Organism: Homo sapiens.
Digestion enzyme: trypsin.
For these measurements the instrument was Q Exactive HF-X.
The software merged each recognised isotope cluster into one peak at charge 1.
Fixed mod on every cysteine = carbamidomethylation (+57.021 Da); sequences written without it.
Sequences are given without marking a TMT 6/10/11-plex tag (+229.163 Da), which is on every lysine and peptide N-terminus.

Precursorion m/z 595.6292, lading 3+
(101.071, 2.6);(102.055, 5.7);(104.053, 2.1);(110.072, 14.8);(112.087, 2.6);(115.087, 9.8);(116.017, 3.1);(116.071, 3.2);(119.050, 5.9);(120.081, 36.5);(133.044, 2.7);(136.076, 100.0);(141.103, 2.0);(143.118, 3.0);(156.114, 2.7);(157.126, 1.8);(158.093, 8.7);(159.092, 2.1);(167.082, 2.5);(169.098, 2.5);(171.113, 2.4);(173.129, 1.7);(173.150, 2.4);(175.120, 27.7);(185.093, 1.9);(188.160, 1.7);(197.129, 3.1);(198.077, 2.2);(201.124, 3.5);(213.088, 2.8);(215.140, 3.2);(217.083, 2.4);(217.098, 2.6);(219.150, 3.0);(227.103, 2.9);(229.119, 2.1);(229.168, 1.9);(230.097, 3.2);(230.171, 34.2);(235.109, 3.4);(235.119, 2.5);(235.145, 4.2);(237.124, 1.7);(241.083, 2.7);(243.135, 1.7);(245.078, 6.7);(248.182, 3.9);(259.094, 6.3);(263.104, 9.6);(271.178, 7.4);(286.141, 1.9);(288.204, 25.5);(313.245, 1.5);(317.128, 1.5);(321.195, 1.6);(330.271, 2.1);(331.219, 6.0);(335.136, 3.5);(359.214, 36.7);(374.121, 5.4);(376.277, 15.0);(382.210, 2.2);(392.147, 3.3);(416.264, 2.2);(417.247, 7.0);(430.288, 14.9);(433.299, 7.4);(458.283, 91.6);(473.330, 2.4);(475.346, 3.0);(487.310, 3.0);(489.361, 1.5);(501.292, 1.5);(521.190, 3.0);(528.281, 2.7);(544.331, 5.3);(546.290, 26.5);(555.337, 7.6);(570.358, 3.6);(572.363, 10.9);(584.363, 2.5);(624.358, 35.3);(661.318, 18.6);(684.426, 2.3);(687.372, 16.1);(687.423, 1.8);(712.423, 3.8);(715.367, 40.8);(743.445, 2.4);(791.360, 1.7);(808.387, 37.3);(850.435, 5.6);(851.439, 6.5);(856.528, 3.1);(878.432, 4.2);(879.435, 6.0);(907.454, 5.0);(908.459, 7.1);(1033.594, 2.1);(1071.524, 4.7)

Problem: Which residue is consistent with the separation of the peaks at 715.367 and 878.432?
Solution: The gap comes to 163.065. The residue that fits is tyrosine (Y), residue mass 163.063.

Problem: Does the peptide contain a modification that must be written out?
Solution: No, none.

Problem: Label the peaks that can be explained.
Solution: y1 +R at 175.120, y2 +L at 288.204, y3 +E at 417.247, y4 +E at 546.290, y5 +D at 661.318, y6 +F at 808.387, y7 +V at 907.454, b1 +E at 359.214, b2 +V at 458.283, b3 +P at 555.337, b4 +C at 715.367, b5 +Y at 878.432, y1-17 at 158.093, y2-17 at 271.178, y4-18 at 528.281, y6-17 at 791.360, a1 at 331.219, a2 at 430.288, a4 at 687.372, a5 at 850.435, VP internal at 197.129, EL-28 internal at 215.140, DE-28 internal at 217.083, FD-28 internal at 235.109, EE-18 internal at 241.083, EL internal at 243.135, DE internal at 245.078, EE internal at 259.094, FD internal at 263.104, DEE internal at 374.121, FDE internal at 392.147, FDEE internal at 521.190, Imm-E at 102.055, Imm-R-17 at 112.087, Imm-F at 120.081, Imm-C(cam) at 133.044, Imm-Y at 136.076, cleaved tag at 230.171

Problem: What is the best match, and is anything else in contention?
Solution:
1. EVPCYVFDEELR | 99%

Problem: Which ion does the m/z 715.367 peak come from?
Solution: Ion b4 is the peak at m/z 715.367: the first 4 residues (EVPC), charge 1+.

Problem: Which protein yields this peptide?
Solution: Cation-independent mannose-6-phosphate receptor (IGF2R, P11717), residues 171 to 182.